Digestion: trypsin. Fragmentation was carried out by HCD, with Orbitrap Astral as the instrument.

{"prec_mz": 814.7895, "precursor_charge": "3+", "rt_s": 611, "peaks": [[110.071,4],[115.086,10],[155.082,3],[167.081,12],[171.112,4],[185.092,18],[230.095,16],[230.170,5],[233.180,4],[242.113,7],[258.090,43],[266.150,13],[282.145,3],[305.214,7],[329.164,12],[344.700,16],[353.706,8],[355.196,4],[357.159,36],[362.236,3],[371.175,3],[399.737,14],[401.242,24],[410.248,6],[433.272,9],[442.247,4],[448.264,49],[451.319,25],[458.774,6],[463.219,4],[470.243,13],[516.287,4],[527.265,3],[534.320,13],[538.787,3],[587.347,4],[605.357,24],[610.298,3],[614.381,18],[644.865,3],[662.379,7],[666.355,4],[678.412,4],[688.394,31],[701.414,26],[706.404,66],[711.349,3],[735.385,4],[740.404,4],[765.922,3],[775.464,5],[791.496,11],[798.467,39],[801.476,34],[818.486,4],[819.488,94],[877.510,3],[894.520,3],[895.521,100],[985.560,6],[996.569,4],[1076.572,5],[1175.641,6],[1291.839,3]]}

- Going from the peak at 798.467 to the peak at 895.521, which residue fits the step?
  Gap: 97.054 | Match: proline (P) | Residue mass: 97.053

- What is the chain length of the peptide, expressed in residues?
  It contains 18 residues.

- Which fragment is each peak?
  167.081 is PS-H2O internal, 171.112 is LG internal, 185.092 is PS internal, 230.095 is PC[Carbamidomethyl]-CO internal, 258.090 is PC[Carbamidomethyl] internal, 282.145 is PPS internal, 305.214 is whole tag, 357.159 is PC[Carbamidomethyl]V internal, 362.236 is b1, 371.175 is LPC[Carbamidomethyl] internal, 399.737 is y4++, 433.272 is b2, 448.264 is y5++, 451.319 is y1, 470.243 is LPC[Carbamidomethyl]V internal, 527.265 is PC[Carbamidomethyl]VLG internal, 534.320 is b3, 587.347 is b4-H2O, 605.357 is b4, 614.381 is y2, 678.412 is a5, 688.394 is b5-H2O, 701.414 is y3, 706.404 is b5, 791.496 is a6, 798.467 is y4, 801.476 is b6-H2O, 819.488 is b6, 877.510 is y5-H2O, 895.521 is y5, 996.569 is y6, 1076.572 is b8, 1175.641 is b9

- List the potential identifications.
  [TMTpro]-GATATLPC[Carbamidomethyl]VLGTTPPSYK[TMTpro] - 99%

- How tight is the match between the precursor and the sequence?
  Compared with the calculated m/z (814.7901), the error amounts to -0.8 ppm.

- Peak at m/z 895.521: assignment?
  m/z 895.521: y5, the last 5 residues (PPSYK), charge 1+.

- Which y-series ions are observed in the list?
  y1, y2, y3, y4, y5 and y6.